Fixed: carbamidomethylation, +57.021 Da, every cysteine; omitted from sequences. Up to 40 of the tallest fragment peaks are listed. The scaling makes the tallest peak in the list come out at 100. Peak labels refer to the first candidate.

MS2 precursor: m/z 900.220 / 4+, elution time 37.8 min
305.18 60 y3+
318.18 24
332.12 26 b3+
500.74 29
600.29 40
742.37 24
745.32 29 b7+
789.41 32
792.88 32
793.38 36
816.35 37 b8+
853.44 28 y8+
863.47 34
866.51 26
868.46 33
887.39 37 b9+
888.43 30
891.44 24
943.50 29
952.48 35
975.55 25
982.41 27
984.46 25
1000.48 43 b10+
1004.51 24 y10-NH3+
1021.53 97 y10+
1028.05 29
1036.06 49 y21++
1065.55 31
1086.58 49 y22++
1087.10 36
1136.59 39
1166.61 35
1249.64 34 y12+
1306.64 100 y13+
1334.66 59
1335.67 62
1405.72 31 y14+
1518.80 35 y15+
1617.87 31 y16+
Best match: AEMAQDVAALQAAGVTPGLSVVLVGNNPASQAYVASK, 90%
PTMs: none | Elemental formula: C156H257N43O52S | Matched intensity: 47% | Bond coverage: 15 of 36 | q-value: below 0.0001 | From protein: Bifunctional protein FolD 1 (folD1, Q1DA76) | Protein's organism: Myxococcus xanthus | Precursor neutral mass: 3596.851 Da | Stretches of unproven order: A1-M3, A4-V7, Q11-V15, P17-V21, P28-A29, S30-V34, A35-K37

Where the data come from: The material is from Myxococcus xanthus DK 1622. Sample details: strain: DK1622 background; material: cells. The peptides come from proteins digested with trypsin. The peptide ions were fragmented by HCD; the mass spectrometer was Orbitrap Exploris 480.